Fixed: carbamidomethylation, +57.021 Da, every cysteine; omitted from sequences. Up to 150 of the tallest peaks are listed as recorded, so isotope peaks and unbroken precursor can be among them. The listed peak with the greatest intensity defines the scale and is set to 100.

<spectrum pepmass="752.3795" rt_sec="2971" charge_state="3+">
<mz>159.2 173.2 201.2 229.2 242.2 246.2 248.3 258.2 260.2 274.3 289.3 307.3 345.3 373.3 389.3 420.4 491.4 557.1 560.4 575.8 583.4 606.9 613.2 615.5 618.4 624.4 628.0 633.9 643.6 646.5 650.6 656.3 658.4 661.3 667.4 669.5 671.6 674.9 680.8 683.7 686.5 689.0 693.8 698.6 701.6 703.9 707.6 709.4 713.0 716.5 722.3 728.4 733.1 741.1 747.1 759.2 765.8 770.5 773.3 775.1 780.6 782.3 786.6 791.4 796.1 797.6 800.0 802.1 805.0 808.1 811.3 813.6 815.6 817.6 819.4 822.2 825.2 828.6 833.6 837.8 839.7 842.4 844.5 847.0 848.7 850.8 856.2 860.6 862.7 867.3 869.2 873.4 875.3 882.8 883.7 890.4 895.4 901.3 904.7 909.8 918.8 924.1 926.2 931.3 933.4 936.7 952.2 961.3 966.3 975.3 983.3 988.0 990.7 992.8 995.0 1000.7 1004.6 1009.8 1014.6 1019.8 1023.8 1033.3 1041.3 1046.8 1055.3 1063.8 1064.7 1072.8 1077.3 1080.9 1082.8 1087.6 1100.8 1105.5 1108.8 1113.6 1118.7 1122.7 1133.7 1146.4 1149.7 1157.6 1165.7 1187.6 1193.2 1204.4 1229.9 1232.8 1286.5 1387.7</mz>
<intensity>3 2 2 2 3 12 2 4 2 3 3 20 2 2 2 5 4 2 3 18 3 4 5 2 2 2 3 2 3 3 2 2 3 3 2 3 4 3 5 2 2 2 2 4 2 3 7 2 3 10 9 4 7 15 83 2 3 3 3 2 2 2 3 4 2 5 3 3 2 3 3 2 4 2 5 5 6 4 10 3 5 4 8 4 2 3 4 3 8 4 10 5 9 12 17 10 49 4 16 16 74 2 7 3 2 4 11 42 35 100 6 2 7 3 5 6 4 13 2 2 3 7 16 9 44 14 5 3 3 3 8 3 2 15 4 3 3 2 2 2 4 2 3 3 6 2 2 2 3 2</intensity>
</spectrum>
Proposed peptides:
* QFTEREQGEVRFSAVALCK | very high
Formula: C97H155N29O31S
Share of listed intensity explained: 39%
From protein: Ubiquitin carboxyl-terminal hydrolase (UCHL1, A0A6J0T016)
Protein positions: 204-222
Measured neutral mass: 2254.117 Da
Labelled peaks: 246.2 is y4 2+ | 307.3 is y2 | 420.4 is y3 | 491.4 is y4 | 575.8 is y10 2+ | 791.4 is b6 | 833.6 is b14 2+ | 875.3 is y15 2+ | 882.8 is b15 2+ | 895.4 is y8 | 918.8 is b16 2+ | 966.3 is b17-H2O 2+ | 975.3 is b17 2+ | 1055.3 is b18 2+ | 1063.8 is y18 2+ | 1105.5 is b9

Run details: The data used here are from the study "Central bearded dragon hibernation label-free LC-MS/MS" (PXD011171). The material is from Pogona vitticeps. Proteins were cut into peptides with trypsin. Analysis was carried out on Orbitrap Fusion Lumos. Fragment tolerance: 0.5 m/z.